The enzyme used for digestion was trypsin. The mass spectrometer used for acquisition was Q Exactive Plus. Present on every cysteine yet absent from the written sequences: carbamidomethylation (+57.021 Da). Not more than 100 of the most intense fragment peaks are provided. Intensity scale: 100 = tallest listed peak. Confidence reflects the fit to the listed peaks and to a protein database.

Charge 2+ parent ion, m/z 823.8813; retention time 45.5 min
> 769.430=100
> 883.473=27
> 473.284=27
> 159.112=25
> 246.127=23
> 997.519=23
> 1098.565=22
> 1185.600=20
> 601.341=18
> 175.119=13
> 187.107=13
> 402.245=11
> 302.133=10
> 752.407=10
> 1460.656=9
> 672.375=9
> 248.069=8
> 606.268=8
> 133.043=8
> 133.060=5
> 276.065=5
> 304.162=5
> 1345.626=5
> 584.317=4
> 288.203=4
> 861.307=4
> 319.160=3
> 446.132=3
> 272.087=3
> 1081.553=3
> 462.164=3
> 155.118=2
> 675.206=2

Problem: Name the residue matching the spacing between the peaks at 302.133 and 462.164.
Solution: The residue mass of cysteine (C) with carbamidomethylation is 160.031, which matches the gap of 160.031.

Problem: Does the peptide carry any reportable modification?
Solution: The answer is no.

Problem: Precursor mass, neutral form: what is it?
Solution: M = (m/z − 1.00728) × 2 = 1645.748 Da.

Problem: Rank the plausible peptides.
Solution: SVDCSTNNPAQANLR [0.99]

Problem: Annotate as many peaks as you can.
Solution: 133.043 [Imm-C(cam)], 159.112 [a2], 175.119 [y1], 187.107 [b2], 248.069 [int CS], 276.065 [int DC], 288.203 [y2], 302.133 [b3], 402.245 [y3], 462.164 [b4], 473.284 [y4], 584.317 [y5-NH3], 601.341 [y5], 672.375 [y6], 752.407 [y7-NH3], 769.430 [y7], 861.307 [b8-NH3], 883.473 [y8], 997.519 [y9], 1098.565 [y10], 1185.600 [y11], 1345.626 [y12], 1460.656 [y13]

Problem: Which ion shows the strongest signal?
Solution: Ion y7 is the peak at m/z 769.430: the last 7 residues (PAQANLR), charge 1+.

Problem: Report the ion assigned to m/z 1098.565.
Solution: Peak at m/z 1098.565, assigned y10: the last 10 residues (TNNPAQANLR), charge 1+.

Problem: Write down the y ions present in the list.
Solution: y1, y2, y3, y4, y5, y6, y7, y8, y9, y10, y11, y12 and y13.